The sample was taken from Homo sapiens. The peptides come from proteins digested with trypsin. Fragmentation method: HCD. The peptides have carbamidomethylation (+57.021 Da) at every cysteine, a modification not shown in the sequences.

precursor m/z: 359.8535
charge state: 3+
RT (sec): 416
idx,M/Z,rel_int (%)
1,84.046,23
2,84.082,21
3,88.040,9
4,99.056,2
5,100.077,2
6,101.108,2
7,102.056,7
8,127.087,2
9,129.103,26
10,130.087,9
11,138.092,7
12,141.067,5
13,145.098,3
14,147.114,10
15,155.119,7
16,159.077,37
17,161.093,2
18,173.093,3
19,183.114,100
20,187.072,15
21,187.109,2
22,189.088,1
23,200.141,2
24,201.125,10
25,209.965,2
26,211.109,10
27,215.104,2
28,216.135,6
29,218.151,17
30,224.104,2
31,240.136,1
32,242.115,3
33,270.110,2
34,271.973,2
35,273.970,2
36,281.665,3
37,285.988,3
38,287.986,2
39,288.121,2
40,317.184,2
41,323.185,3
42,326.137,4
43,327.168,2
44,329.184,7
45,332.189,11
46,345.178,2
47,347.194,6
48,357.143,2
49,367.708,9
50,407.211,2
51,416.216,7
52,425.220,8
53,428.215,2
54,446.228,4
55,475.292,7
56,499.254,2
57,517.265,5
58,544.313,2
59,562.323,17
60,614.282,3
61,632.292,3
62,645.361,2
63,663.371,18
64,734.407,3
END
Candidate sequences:
1. EVDATSKEAK (99%)
Molecular formula: C44H76N12O19
Intensity explained: 53%
Protein: Craniofacial development protein 1 (CFDP1, Q9UEE9)
Residues: 181-190
Order not fixed by the main ion series: E1-V2
Peak labels:
84.046: Imm-E-H2O
84.082: Imm-K-NH3
88.040: Imm-D
101.108: Imm-K
102.056: a1
129.103: y1-H2O
130.087: y1-NH3
147.114: y1
200.141: y2-H2O
201.125: a2
211.109: b2-H2O
218.151: y2
270.110: int DAT-H2O
281.665: y5 2+
288.121: int DAT
317.184: int TSK
323.185: y6-H2O 2+
326.137: b3-H2O
327.168: int SKE-H2O
329.184: y3-H2O
332.189: y6 2+
345.178: int SKE
347.194: y3
367.708: y7 2+
416.216: y8-H2O 2+
425.220: y8 2+
446.228: int TSKE
475.292: y4
544.313: y5-H2O
562.323: y5
645.361: y6-H2O
663.371: y6
734.407: y7